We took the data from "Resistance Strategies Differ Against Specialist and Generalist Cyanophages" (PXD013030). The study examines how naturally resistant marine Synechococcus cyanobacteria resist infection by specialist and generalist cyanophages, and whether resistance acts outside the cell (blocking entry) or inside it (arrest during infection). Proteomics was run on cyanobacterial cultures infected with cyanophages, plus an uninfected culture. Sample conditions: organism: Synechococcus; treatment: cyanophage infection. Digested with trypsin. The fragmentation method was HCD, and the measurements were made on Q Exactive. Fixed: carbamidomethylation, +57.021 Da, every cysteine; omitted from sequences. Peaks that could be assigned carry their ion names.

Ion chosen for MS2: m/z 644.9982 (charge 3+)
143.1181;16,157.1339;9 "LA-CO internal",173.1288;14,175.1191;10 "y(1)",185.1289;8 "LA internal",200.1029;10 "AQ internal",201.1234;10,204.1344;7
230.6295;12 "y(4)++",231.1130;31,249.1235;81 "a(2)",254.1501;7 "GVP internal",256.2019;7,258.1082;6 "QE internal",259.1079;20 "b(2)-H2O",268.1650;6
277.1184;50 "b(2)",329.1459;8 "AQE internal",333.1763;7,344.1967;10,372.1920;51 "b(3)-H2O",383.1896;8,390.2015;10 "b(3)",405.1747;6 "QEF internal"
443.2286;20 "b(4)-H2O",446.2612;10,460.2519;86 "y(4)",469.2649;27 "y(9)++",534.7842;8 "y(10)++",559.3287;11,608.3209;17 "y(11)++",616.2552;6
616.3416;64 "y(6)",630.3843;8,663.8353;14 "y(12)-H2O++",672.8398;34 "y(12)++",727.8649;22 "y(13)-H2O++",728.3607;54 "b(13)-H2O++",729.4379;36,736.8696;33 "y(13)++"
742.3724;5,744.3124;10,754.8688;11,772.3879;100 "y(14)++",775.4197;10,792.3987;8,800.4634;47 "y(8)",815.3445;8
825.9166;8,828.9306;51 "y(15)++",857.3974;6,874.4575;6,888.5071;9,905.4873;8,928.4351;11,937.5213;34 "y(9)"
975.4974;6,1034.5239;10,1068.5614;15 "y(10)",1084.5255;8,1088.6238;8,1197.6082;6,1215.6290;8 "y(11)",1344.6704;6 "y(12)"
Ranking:
* EFLAQEFMHALGVPTSR (fairly high, 90%)
Formula: C87H133N23O25S | Mass error: +8.5 ppm | Bonds covered: 11 of 16